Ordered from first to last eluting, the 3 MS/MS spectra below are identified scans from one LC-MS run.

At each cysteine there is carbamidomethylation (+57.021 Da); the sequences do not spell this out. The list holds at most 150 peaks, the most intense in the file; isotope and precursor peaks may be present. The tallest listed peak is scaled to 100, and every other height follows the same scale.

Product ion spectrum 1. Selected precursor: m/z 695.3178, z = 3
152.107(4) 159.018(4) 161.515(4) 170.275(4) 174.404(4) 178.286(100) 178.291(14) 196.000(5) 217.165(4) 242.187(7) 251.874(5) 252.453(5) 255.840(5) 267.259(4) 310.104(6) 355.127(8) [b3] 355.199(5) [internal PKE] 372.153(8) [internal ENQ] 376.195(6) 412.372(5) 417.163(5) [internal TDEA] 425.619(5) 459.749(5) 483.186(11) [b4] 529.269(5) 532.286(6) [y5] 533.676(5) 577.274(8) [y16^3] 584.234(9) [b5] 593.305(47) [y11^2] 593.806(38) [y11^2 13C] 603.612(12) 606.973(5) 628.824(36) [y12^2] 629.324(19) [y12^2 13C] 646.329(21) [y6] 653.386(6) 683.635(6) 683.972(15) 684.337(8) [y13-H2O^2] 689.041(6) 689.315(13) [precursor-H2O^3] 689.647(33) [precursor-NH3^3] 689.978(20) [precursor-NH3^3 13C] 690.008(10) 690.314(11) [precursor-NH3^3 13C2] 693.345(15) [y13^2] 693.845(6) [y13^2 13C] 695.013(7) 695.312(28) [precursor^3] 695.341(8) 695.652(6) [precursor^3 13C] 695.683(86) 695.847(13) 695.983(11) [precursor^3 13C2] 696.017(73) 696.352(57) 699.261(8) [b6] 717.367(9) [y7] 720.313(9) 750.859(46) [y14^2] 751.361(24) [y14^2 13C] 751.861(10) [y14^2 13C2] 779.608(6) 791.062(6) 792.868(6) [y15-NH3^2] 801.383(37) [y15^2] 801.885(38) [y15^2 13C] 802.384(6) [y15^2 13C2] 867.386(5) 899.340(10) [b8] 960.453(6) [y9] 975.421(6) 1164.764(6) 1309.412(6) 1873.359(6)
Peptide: [Gln->pyro-Glu]-QENQTDEAPKENANSAQAR
Confidence: 0.99

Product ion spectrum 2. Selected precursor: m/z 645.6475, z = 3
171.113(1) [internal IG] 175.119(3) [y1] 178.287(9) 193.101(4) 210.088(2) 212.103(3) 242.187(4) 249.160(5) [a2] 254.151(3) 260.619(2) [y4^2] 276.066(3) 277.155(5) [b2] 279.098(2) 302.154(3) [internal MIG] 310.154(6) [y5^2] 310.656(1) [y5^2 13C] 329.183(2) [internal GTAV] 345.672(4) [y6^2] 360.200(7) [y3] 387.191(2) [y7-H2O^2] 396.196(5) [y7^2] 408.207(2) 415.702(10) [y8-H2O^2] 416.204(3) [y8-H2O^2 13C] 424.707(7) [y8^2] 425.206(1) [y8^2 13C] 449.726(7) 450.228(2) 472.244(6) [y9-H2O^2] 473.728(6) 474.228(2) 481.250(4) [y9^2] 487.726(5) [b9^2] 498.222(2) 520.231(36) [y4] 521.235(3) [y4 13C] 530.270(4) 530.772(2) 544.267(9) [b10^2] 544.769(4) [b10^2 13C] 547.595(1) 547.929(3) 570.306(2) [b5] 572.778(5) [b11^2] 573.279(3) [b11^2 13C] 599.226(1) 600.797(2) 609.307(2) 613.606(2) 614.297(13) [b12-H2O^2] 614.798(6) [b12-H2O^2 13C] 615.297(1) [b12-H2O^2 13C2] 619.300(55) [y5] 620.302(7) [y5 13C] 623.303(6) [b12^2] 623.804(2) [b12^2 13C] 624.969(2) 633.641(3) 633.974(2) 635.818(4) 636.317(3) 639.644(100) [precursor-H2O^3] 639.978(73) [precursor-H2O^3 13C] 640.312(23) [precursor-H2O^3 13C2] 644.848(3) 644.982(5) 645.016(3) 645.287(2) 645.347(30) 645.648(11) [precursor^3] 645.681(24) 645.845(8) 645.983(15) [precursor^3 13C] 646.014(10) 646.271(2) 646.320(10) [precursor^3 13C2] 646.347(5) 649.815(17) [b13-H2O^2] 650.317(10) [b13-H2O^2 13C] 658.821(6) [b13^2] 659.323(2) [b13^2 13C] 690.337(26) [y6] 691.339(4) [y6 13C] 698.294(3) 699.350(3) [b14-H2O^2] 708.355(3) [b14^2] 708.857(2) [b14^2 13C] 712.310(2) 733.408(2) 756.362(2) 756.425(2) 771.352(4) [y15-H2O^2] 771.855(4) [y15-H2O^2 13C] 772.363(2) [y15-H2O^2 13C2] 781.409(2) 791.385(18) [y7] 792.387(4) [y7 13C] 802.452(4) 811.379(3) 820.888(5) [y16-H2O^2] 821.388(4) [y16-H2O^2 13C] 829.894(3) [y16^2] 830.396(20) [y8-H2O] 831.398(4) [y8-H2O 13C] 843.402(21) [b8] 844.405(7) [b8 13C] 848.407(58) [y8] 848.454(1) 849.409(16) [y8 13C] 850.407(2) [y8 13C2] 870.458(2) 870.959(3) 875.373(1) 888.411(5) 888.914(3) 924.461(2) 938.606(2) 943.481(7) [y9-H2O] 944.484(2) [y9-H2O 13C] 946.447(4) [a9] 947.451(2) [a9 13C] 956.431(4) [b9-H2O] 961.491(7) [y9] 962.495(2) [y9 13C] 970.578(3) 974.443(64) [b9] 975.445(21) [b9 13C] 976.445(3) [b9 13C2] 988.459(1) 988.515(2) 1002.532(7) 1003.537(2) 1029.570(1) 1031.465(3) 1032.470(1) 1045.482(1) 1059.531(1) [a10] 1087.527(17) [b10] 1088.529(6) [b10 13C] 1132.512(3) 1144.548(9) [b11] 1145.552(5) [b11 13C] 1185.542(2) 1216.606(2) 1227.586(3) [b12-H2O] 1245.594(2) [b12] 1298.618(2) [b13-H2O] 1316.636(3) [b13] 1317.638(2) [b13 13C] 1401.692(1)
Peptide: YLVGHSDAMIGTAVCNAR
Confidence: 0.99

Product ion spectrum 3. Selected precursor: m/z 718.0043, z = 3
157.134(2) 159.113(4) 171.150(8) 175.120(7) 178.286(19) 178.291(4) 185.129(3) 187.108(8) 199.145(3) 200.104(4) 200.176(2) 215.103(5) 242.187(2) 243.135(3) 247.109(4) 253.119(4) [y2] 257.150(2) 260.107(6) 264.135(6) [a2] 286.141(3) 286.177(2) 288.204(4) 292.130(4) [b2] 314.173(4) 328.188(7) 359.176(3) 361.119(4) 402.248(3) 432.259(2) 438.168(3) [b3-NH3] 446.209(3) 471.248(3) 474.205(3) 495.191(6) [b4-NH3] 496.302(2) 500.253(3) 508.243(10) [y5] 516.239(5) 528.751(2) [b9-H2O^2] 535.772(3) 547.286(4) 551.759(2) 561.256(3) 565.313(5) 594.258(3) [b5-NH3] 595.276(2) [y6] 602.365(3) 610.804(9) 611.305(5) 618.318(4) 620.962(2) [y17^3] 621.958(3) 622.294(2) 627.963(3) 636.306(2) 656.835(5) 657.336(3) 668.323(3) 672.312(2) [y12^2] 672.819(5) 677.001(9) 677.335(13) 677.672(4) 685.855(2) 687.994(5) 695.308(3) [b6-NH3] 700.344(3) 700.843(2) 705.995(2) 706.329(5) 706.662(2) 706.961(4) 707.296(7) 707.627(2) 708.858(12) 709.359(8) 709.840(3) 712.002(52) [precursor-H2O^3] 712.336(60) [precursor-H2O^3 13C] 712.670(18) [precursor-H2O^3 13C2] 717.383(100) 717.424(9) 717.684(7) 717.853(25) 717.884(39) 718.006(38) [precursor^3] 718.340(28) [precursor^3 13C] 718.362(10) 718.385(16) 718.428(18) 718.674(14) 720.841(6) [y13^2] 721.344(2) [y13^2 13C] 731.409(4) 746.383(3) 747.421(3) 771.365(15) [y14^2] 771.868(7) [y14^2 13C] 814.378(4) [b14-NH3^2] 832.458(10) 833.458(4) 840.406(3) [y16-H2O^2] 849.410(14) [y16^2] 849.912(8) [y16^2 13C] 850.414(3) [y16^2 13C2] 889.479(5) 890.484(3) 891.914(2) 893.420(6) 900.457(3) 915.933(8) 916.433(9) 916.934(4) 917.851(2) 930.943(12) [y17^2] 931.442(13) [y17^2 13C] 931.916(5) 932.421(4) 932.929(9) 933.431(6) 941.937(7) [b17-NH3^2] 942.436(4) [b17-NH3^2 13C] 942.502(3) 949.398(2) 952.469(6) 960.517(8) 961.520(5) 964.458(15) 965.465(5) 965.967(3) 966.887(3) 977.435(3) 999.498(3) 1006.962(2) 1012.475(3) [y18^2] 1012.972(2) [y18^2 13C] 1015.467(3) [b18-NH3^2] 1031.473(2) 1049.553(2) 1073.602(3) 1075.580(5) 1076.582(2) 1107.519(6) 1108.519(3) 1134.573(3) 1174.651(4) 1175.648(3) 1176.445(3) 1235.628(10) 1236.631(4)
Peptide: QYYGVTPHQFAQHSPGTFS
Confidence: 0.90

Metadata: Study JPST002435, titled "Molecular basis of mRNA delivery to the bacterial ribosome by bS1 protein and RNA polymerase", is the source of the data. Organism of origin: Escherichia coli. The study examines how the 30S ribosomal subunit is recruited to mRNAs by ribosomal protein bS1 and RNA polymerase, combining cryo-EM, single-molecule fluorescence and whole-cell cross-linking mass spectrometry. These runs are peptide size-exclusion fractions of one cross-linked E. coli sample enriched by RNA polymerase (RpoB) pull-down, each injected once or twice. Whole-cell cross-linking of E. coli, RpoB pull-down, digestion, peptide size-exclusion chromatography fractionation; LC-MS/MS on Orbitrap Fusion Lumos. Sample conditions: fraction: peptide SEC fraction 10. Protease: trypsin. MS/MS on Orbitrap Fusion Lumos, fragmentation by HCD.